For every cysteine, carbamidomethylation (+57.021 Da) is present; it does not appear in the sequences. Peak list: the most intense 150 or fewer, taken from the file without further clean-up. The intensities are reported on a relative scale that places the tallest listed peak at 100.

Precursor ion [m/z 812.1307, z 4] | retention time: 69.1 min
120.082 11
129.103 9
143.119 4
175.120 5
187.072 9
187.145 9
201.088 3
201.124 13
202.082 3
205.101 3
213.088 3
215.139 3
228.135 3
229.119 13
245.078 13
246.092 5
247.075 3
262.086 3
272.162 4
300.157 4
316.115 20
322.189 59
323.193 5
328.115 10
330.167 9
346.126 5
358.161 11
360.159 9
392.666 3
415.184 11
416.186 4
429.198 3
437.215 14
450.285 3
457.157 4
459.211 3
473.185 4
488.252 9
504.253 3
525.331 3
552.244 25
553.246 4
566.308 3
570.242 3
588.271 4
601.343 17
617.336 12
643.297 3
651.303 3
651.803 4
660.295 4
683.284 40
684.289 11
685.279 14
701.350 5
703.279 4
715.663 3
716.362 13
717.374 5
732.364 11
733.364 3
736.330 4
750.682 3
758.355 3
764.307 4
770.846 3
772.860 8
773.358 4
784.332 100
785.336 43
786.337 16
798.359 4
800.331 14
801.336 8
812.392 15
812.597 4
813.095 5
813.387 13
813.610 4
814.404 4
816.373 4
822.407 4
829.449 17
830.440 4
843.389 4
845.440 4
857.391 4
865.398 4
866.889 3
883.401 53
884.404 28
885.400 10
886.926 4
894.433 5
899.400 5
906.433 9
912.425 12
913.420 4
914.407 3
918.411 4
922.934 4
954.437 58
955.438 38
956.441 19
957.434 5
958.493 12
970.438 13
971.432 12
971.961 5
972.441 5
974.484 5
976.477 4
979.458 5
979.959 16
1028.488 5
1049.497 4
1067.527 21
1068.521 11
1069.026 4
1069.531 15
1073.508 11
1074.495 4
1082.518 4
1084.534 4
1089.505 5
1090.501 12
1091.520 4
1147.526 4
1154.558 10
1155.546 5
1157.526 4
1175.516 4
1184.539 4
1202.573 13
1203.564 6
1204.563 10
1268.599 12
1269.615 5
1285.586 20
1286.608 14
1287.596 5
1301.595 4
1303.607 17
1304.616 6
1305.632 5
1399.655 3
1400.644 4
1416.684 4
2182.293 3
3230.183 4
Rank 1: KMDLIDLEDETIDAEVM(ox)NSLAVTMDDFR
Conf.: 0.99
Mods: oxidation on M17; Formula: C136H221N33O52S3; Backbone bonds with an ion: 20 of 27; From protein: Transitional endoplasmic reticulum ATPase (VCP, P55072); Protein positions: 426-453; Taxon: Homo sapiens; Observed mass: 3244.494 Da
Labelled peaks:
m/z 120.082: imm. F
m/z 175.120: y(1)
m/z 187.072: internal DA
m/z 187.145: internal TI-28
m/z 201.088: internal AE
m/z 201.124: internal SL
m/z 202.082: internal NS
m/z 215.139: internal TI
m/z 229.119: internal DL
m/z 245.078: internal ED
m/z 247.075: internal MD
m/z 262.086: internal M(ox)N
m/z 272.162: internal SLA
m/z 300.157: internal IDA
m/z 316.115: internal DAE
m/z 322.189: y(2)
m/z 323.193: y(2) 13C
m/z 328.115: internal DET-18
m/z 330.167: internal TID
m/z 346.126: internal DET
m/z 358.161: internal DLE
m/z 360.159: internal MDL
m/z 392.666: y(6)(2+)
m/z 415.184: internal DAEV
m/z 416.186: internal DAEV 13C
m/z 429.198: internal IDAE
m/z 437.215: y(3)
m/z 459.211: internal DETI
m/z 488.252: b(4)
m/z 552.244: y(4)
m/z 553.246: y(4) 13C
m/z 601.343: b(5)
m/z 643.297: b(11)-18(2+)
m/z 683.284: y(5)
m/z 684.289: y(5) 13C
m/z 716.362: b(6)
m/z 784.332: y(6)
m/z 785.336: y(6) 13C
m/z 786.337: y(6) 13C2
m/z 829.449: b(7)
m/z 857.391: b(15)-18(2+)
m/z 865.398: y(7)-18
m/z 883.401: y(7)
m/z 884.404: y(7) 13C
m/z 885.400: y(7) 13C2
m/z 954.437: y(8)
m/z 955.438: y(8) 13C
m/z 956.441: y(8) 13C2
m/z 958.493: b(8)
m/z 971.961: y(17)(2+)
m/z 1049.497: y(9)-18
m/z 1067.527: y(9)
m/z 1068.521: y(9) 13C
m/z 1073.508: b(9)
m/z 1154.558: y(10)
m/z 1184.539: b(10)-18
m/z 1202.573: b(10)
m/z 1268.599: y(11)
m/z 1285.586: b(11)-18
m/z 1303.607: b(11)
m/z 1304.616: b(11) 13C
m/z 1399.655: b(12)-17
m/z 1416.684: b(12)

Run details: The specimen is from Homo sapiens. For digestion, trypsin was used. The fragmentation method was HCD.